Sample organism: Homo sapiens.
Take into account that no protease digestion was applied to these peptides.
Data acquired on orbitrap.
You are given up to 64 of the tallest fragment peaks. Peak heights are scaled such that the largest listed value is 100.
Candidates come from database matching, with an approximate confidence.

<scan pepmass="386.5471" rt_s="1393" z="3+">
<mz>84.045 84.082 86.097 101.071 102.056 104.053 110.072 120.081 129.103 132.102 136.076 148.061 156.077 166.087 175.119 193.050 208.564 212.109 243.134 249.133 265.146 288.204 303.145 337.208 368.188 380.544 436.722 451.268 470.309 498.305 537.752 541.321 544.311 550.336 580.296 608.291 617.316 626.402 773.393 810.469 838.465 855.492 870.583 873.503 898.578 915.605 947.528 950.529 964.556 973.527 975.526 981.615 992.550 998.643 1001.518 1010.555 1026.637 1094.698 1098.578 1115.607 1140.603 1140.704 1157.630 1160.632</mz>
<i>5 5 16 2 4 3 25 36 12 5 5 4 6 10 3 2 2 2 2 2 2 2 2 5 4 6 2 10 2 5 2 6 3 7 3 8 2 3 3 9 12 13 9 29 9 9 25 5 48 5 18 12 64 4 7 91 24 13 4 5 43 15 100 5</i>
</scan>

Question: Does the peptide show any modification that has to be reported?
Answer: No reportable modification.

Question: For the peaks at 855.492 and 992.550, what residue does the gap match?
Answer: The gap comes to 137.058. The residue that fits is histidine (H), residue mass 137.059.

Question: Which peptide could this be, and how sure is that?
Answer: RRLDRSAHF
Match confidence: probable

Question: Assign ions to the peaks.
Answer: y1 +F = 166.087 | y2 +H = 303.145 | y5 +RSA = 617.316 | b4 = 541.321 | b7 +RSA = 855.492 | b8 +H = 992.550 | b7-NH3 = 838.465 | b8-NH3 = 975.526 | a8 = 964.556 | p-H2O+++ = 380.544 | p = 1157.630 | Imm-L/I = 86.097 | Imm-H = 110.072 | Imm-F = 120.081

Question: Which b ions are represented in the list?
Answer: b4, b7 and b8.